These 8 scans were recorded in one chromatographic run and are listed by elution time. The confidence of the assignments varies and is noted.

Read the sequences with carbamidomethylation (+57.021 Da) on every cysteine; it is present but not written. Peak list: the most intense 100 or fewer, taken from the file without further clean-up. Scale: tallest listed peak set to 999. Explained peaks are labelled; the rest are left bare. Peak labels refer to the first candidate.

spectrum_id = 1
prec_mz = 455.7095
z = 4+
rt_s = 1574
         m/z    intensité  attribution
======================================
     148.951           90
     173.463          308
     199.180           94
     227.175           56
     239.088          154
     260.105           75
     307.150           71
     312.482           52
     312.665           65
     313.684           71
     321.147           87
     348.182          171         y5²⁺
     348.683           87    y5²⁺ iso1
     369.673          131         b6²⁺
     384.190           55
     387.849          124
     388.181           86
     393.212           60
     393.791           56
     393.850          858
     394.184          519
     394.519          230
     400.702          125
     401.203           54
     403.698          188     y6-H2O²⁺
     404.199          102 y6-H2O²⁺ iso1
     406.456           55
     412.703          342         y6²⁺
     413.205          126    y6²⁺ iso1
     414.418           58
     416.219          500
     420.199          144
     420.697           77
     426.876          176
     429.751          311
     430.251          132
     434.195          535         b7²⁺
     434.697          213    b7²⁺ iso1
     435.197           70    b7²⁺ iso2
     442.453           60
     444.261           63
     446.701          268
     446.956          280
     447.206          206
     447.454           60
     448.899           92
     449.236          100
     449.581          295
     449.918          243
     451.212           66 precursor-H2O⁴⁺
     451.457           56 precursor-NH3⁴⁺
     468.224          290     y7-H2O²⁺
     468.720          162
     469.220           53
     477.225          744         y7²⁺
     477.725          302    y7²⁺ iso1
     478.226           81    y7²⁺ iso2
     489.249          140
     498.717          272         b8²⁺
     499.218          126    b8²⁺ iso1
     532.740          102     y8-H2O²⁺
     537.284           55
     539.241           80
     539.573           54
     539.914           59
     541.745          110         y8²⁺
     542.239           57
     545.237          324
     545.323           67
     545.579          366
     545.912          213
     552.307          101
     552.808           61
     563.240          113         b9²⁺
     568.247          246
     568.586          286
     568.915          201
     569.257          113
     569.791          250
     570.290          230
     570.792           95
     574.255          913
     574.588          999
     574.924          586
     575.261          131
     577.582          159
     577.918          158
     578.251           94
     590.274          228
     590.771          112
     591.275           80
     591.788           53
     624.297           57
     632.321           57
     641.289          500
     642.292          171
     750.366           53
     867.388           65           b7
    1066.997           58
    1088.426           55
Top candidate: HKSM[Oxidation]HTEEEPCKYK (prob. 80%)

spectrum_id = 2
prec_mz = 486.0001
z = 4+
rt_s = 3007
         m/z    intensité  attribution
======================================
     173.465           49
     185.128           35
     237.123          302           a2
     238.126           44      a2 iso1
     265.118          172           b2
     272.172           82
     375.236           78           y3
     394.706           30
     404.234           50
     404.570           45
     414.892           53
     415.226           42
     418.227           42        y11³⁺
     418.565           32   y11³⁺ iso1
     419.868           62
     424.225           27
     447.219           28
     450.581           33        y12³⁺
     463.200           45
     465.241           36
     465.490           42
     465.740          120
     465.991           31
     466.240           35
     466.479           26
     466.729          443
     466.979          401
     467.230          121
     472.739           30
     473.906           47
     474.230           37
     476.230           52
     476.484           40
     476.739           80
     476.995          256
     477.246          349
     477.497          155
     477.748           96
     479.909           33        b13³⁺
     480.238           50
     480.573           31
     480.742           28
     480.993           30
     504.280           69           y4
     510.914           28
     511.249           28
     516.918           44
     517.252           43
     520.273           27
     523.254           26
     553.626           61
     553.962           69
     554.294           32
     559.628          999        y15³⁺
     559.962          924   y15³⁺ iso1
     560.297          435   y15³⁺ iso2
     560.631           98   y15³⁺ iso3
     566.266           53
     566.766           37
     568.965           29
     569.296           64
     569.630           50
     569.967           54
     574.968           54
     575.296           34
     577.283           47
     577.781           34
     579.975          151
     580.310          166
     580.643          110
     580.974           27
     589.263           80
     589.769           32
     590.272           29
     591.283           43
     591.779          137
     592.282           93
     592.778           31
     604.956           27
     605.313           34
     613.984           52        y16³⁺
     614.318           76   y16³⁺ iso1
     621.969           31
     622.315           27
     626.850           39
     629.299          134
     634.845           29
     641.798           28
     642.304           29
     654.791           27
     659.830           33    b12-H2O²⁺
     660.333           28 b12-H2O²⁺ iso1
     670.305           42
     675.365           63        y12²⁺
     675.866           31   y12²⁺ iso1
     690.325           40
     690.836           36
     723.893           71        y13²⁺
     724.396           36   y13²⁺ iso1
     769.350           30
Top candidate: TYTEPPHRPVSATEVTR (prob. 90%)

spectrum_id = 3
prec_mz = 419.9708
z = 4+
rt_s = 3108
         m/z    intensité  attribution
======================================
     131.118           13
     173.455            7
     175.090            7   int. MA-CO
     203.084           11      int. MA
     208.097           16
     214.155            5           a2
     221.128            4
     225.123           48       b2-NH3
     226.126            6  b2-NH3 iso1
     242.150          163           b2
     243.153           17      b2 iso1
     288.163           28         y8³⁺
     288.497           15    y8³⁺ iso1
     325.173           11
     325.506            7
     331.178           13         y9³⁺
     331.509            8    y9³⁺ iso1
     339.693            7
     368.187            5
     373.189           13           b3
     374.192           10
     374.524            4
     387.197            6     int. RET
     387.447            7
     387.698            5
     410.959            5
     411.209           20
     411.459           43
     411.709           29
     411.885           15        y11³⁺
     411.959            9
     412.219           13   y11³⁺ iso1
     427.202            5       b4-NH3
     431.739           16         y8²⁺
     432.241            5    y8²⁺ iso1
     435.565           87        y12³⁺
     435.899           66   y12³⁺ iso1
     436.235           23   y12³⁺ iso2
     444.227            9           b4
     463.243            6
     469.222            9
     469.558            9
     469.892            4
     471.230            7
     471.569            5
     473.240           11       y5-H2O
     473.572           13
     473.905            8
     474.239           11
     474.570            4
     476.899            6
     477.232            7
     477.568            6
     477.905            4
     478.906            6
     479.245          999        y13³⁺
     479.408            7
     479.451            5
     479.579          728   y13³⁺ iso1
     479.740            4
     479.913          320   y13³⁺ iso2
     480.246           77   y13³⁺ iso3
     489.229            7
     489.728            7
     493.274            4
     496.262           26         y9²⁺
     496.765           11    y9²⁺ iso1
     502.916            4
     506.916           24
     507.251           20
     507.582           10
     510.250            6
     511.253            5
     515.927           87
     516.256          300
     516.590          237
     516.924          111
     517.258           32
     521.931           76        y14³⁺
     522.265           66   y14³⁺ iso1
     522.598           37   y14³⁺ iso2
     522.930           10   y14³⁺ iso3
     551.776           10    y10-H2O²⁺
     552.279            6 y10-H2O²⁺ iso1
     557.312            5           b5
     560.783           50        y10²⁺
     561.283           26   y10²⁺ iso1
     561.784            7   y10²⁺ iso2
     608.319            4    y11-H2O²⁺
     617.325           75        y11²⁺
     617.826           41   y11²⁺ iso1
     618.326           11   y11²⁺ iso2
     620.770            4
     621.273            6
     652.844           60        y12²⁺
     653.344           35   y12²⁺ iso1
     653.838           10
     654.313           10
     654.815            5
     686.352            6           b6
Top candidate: LQMAIEESKRETGGK (prob. 99%)

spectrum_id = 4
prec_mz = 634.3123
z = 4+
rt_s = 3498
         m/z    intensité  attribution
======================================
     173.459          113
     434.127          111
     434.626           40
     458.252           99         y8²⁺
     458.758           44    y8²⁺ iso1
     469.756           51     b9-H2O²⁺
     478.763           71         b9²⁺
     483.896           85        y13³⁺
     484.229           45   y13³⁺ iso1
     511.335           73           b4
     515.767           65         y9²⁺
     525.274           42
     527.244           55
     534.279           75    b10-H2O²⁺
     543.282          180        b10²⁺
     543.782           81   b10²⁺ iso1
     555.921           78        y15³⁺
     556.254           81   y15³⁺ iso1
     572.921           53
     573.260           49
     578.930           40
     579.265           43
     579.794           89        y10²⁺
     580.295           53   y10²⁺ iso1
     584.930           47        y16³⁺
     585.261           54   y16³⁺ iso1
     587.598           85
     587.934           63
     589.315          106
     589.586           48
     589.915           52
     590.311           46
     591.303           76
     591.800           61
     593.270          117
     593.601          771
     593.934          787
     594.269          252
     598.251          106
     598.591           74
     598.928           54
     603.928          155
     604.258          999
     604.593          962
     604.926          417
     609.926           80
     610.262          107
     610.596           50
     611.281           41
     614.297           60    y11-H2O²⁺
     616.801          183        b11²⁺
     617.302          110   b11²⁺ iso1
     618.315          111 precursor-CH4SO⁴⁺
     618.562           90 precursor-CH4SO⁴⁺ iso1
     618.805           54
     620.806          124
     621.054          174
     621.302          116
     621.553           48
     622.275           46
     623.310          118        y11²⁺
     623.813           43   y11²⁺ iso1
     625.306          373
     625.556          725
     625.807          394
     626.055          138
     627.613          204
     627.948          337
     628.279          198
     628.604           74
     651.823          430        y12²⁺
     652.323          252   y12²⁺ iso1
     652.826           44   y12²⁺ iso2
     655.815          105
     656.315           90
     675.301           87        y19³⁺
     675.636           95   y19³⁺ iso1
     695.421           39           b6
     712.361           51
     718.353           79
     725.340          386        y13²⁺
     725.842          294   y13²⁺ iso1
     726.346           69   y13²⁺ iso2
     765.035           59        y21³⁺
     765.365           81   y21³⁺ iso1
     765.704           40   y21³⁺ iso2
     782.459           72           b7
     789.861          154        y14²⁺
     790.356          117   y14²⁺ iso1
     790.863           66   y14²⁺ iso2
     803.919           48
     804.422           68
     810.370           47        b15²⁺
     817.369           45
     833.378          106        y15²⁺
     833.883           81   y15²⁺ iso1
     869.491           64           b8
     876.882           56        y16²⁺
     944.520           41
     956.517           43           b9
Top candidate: LQRLPSSSSEM[Oxidation]GSQDGSPLRETR (prob. 99%)

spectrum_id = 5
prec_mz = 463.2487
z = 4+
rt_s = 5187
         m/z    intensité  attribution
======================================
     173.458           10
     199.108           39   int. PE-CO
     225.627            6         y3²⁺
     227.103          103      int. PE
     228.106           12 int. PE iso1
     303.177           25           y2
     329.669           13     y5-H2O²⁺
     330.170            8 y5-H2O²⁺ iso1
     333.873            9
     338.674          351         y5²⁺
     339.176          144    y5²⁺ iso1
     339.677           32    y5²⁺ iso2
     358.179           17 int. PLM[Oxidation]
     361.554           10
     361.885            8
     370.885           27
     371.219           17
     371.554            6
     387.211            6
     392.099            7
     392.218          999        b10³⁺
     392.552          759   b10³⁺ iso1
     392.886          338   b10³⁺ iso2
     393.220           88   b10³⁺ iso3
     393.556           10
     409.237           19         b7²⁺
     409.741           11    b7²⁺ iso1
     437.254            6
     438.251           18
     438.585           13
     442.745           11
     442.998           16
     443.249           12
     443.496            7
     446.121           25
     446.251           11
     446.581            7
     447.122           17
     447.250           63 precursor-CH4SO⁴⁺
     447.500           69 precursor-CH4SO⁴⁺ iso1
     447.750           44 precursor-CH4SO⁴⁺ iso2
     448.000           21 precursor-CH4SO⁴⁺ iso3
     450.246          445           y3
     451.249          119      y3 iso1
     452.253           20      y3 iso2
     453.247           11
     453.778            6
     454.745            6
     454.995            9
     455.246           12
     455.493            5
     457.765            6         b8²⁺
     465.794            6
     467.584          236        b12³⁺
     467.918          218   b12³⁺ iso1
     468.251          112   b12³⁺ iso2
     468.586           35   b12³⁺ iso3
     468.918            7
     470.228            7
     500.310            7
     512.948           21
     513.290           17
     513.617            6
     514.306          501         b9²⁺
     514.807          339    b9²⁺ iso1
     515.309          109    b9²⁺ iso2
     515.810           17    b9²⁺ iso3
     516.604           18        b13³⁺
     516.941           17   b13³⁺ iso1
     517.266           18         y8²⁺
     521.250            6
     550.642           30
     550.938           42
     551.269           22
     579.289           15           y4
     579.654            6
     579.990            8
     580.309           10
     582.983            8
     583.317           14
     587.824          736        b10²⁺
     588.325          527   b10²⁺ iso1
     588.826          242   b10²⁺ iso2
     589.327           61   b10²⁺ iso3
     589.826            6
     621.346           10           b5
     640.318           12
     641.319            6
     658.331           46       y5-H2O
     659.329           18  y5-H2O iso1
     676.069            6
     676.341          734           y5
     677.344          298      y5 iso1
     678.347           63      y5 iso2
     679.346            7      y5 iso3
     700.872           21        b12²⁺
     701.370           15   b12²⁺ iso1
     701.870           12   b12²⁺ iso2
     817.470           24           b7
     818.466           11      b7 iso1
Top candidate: DLVRHPVPLM[Oxidation]PEFQR (prob. 90%)

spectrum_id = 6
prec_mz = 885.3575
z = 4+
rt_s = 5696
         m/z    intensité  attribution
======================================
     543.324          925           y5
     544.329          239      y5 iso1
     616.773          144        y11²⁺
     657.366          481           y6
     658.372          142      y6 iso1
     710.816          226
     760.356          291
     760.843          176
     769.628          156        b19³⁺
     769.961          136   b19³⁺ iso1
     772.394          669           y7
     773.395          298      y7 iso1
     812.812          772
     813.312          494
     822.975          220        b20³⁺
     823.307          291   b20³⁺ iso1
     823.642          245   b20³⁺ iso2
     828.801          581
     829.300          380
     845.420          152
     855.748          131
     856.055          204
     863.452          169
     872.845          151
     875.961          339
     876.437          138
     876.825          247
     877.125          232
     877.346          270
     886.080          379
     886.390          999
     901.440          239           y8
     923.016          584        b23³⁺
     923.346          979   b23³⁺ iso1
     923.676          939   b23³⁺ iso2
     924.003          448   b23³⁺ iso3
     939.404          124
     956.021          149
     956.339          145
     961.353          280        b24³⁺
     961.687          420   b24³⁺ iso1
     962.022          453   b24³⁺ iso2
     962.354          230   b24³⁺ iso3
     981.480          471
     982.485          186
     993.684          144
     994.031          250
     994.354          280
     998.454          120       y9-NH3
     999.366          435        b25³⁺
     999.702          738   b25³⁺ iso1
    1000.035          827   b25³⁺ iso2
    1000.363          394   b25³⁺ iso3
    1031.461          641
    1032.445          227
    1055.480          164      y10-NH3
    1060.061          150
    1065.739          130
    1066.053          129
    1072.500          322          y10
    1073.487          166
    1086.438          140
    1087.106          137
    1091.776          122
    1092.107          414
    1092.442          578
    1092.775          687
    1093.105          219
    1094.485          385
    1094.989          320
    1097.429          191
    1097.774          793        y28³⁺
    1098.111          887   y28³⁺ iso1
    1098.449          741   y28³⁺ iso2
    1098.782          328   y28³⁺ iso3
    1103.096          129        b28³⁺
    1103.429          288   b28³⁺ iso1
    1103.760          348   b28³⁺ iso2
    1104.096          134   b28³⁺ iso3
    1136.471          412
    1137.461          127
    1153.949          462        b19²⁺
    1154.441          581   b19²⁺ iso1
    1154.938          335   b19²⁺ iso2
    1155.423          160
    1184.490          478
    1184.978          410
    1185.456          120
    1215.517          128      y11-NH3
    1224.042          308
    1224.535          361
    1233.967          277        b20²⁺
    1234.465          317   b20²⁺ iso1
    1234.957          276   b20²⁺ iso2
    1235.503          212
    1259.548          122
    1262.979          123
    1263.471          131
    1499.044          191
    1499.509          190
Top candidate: SCGGFLTCHECLQSHECGWCGNEDNPTLGR (prob. 90%)

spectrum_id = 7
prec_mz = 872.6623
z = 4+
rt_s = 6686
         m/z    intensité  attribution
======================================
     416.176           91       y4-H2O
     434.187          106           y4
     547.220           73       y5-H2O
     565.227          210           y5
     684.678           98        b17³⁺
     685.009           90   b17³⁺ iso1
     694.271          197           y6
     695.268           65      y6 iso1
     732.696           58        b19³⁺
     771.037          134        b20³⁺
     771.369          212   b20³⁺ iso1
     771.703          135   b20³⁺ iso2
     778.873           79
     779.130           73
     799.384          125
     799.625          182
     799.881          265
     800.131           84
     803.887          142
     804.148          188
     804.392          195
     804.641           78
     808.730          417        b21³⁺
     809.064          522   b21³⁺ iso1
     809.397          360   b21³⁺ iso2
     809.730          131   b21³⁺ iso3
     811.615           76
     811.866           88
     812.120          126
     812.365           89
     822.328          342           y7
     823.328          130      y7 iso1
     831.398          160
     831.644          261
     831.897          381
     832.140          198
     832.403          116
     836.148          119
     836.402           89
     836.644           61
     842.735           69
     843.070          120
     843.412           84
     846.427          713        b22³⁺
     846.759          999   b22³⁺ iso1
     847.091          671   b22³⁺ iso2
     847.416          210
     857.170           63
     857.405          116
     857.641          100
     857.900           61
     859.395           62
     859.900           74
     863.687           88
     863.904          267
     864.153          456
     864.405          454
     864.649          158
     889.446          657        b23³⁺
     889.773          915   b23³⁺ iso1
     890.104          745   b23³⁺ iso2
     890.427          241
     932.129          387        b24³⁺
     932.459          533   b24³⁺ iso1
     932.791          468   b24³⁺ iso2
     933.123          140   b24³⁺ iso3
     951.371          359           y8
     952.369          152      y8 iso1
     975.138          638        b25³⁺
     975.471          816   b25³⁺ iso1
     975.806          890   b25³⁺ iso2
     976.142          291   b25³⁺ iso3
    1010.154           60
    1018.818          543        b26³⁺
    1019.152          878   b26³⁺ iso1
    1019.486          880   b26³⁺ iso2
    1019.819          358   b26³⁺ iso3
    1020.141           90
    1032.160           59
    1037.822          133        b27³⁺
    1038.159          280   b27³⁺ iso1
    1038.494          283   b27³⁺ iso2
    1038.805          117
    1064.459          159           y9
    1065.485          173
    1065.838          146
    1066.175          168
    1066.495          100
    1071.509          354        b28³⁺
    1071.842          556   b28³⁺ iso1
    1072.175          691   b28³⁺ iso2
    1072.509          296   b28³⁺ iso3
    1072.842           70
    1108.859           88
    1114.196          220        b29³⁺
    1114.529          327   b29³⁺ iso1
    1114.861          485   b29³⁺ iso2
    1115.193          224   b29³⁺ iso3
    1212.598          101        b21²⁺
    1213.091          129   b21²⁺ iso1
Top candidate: LIHEDGIIRPYDRQESEGSDLLEQEMGTQE (prob. 90%)

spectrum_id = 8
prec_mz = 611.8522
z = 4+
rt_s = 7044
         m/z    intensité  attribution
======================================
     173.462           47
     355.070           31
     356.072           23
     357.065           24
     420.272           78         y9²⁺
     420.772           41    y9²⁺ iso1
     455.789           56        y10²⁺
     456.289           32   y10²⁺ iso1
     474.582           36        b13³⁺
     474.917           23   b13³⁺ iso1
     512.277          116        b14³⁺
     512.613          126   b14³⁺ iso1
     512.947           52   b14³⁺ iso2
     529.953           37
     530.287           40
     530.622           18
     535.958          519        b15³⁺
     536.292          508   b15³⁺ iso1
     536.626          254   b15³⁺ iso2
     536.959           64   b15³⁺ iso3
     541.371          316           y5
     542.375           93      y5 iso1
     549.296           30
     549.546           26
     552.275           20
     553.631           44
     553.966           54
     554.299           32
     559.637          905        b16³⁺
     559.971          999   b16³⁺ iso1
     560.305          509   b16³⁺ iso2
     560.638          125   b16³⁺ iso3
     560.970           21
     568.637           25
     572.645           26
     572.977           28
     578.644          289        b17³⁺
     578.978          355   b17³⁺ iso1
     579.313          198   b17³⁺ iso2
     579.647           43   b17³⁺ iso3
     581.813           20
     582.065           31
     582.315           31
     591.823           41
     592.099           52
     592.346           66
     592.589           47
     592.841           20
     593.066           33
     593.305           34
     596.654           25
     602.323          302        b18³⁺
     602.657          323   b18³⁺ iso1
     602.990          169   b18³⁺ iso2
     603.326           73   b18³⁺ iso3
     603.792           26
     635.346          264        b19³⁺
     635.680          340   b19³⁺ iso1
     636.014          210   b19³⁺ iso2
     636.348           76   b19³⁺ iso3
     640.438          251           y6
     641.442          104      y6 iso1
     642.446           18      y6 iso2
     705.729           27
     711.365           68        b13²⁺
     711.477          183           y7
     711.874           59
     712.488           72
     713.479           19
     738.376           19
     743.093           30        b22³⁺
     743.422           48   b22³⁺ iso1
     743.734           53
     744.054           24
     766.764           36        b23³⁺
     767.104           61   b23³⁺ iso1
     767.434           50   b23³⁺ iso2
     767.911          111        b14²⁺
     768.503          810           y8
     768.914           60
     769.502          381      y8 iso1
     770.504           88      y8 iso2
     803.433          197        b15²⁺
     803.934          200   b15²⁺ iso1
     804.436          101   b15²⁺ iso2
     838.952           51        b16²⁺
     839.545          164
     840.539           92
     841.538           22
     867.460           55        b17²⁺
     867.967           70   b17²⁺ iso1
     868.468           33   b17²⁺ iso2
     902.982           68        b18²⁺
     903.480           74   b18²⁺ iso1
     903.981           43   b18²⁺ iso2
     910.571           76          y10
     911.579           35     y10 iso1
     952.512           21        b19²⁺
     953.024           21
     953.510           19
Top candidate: EKPGRDVLEPTQALAAGAVPILAK (prob. 90%)

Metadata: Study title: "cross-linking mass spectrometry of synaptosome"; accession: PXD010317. The specimen is from Mus musculus. Experimental condition: run type: fraction series; strain: C57BL/6; material: hippocampus; extract: synaptosome fraction; treatment: DSSO cross-linking; fraction: SCX fraction 18. The peptides come from proteins digested with trypsin. Instrument = LTQ Orbitrap Elite; fragmentation = CID.